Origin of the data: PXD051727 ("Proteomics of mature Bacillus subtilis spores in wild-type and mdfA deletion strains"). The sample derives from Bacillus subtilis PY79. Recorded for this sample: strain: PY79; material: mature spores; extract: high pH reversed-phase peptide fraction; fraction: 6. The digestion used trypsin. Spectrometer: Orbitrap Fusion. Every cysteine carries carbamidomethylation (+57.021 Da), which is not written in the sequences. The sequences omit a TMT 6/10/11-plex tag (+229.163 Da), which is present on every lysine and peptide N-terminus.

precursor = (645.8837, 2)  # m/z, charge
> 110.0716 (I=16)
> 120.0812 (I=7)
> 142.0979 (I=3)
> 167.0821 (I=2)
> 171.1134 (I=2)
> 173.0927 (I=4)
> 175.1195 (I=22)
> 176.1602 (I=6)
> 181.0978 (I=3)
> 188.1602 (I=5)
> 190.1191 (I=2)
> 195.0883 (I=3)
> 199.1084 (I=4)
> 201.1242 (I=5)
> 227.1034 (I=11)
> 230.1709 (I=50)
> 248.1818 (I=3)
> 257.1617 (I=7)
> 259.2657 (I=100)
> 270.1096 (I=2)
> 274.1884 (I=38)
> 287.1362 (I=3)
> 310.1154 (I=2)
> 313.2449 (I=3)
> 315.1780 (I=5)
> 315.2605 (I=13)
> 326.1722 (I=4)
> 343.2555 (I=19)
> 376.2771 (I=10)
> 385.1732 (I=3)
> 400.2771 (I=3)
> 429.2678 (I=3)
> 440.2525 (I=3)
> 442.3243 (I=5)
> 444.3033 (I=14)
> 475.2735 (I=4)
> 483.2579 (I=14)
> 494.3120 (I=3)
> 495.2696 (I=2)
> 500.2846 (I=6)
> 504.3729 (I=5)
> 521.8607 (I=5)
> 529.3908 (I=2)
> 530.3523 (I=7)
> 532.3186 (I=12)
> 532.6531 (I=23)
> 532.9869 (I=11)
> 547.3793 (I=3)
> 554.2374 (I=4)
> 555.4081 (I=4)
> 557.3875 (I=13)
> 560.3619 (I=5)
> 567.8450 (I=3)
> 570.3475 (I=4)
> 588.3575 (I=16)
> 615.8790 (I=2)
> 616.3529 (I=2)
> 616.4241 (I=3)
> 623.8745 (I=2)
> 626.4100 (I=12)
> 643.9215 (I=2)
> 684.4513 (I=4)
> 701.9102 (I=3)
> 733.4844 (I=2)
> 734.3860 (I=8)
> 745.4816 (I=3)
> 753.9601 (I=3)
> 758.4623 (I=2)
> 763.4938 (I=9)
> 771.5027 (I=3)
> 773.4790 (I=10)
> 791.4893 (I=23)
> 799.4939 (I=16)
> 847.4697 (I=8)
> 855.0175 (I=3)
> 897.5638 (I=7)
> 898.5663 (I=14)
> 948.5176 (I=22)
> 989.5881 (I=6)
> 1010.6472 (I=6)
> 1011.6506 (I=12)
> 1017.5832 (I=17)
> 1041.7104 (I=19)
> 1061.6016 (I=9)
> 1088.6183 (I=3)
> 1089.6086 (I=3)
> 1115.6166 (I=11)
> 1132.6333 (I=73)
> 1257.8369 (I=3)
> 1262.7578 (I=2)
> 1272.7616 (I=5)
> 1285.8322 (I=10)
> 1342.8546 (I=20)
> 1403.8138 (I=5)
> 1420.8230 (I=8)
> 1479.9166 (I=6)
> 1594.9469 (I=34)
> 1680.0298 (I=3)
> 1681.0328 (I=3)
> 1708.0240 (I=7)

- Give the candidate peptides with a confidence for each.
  {"LTLSFPEVR": "very high"}

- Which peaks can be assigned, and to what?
  120.0812,imm F
175.1195,y1
230.1709,intact tag
257.1617,y2-NH3
274.1884,y2
315.1780,y5-H2O^2
315.2605,a1
326.1722,internal PEV
343.2555,b1
444.3033,b2
483.2579,y4-NH3
500.2846,y4
529.3908,a3
557.3875,b3
626.4100,b4-H2O
734.3860,y6
763.4938,a5
773.4790,b5-H2O
791.4893,b5
847.4697,y7
948.5176,y8
989.5881,a7
1017.5832,b7

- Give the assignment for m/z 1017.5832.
  m/z 1017.5832 is due to b7, that is, the first 7 residues (LTLSFPE), charge 1+.

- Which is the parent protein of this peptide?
  Orotate phosphoribosyltransferase (pyrE, P25972), residues 45 to 53.

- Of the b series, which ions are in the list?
  b1, b2, b3, b5 and b7.

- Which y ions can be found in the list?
  y1, y2, y4, y6, y7 and y8.